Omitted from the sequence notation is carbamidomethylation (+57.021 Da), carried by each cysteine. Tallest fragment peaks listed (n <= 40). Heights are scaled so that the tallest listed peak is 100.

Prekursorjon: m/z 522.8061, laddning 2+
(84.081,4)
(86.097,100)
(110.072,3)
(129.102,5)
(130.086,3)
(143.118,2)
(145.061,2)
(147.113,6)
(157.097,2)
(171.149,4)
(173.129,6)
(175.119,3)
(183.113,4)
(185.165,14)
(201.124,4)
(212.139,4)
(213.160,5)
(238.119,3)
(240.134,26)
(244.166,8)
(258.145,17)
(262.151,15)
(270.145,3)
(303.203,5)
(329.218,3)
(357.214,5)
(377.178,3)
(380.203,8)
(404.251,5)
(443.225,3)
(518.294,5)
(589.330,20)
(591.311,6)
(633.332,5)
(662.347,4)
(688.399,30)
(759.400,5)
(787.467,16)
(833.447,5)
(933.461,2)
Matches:
* GSIVVANTGVK, very strong, 99%
Mods: none | Monoisotopic mass: 1043.5975 Da | Precursor mass error: +0.1 ppm | Backbone bonds with an ion: 8 of 10 | Neutral mass: 1043.598 Da | Stretches of unproven order: G1-S2, G9-V10
Explained peaks:
- K-NH3 immonium, 84.081
- L/I immonium, 86.097
- y1-H2O, 129.102
- y1-NH3, 130.086
- b2, 145.061
- y1, 147.113
- int(GV), 157.097
- int(SI-CO), 173.129
- int(SI-H2O), 183.113
- int(IV-CO), 185.165
- int(SI), 201.124
- int(IV), 213.160
- b3-H2O, 240.134
- b3, 258.145
- y3, 303.203
- a4, 329.218
- b4, 357.214
- y4, 404.251
- y5, 518.294
- y6, 589.330
- y7, 688.399
- y8, 787.467

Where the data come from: The proteins were cleaved with trypsin. The peptide ions were fragmented by HCD.